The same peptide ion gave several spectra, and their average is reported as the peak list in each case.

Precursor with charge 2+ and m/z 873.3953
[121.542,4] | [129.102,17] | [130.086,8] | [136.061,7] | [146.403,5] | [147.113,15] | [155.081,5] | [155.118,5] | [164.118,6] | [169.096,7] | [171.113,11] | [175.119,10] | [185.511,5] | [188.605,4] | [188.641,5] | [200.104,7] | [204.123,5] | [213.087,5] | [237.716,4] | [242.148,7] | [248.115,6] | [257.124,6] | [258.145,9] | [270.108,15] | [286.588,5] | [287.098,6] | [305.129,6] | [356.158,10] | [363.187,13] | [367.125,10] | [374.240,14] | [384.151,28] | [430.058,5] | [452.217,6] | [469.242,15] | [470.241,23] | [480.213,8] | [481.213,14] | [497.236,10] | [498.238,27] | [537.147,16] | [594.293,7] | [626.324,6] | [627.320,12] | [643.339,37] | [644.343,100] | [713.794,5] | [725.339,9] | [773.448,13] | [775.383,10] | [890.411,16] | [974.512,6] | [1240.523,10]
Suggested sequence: VAAQHSMMPAETESEK (90%)
Mods: none
Formula: C71H116N20O27S2
Calculated monoisotopic mass: 1744.7760 Da
Explained intensity: 18%
From protein: HTH-type transcriptional regulator AdiY (adiY, P33234)
Protein positions: 100-115
Taxon: Escherichia coli
Peak annotations:
  147.113 y1+
  363.187 y3+
  890.411 y8+
  171.113 b2+
  242.148 b3+
  594.293 b6+
  725.339 b7+
  129.102 y1-H2O+
  130.086 y1-NH3+
  258.145 y2-H2O+

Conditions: Sample species: Escherichia coli. The experiment used HCD for fragmentation.